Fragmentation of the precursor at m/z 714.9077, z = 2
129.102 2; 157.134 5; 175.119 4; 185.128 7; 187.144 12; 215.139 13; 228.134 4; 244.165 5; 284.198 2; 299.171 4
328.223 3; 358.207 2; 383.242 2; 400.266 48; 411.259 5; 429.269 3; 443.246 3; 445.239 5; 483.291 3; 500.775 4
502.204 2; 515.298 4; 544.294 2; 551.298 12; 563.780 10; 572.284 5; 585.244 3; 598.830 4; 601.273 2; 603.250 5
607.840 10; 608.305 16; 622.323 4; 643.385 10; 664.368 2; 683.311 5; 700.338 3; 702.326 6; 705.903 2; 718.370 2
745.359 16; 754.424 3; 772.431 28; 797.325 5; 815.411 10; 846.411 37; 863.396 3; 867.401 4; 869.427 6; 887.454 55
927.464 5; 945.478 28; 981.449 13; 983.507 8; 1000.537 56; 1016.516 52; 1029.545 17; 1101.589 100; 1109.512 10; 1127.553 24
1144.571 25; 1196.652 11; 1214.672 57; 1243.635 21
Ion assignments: 175.119 is y1; 187.144 is a2; 215.139 is b2; 328.223 is b3; 383.242 is y3-NH3; 400.266 is y3; 411.259 is b4-H2O; 429.269 is b4; 443.246 is int LTLD; 500.775 is y8++; 515.298 is y4; 551.298 is y9++; 598.830 is y10-H2O++; 607.840 is y10++; 643.385 is y5; 705.903 is precursor-H2O++; 754.424 is y6-H2O; 772.431 is y6; 887.454 is y7; 983.507 is y8-NH3; 1000.537 is y8; 1029.545 is b9; 1101.589 is y9; 1196.652 is y10-H2O; 1214.672 is y10
Suggested sequence: TLLTLDEKDPKR
Estimated confidence: 0.99
Next best: none close
Calculated mass: 1427.7984 Da | Precursor error: +1.7 ppm | Matched intensity: 56% | Bonds covered: 9 of 11

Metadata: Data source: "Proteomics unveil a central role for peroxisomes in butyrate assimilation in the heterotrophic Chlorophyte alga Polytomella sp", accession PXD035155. In terms of species, the sample is from Polytomella sp. SAG 198.80. Sample conditions: strain: SAG 198.80; material: cells; medium: HAP medium with acetate (1 gC/L); time: exponential growth phase. Protease for the digest: trypsin. The instrument used was Q Exactive HF.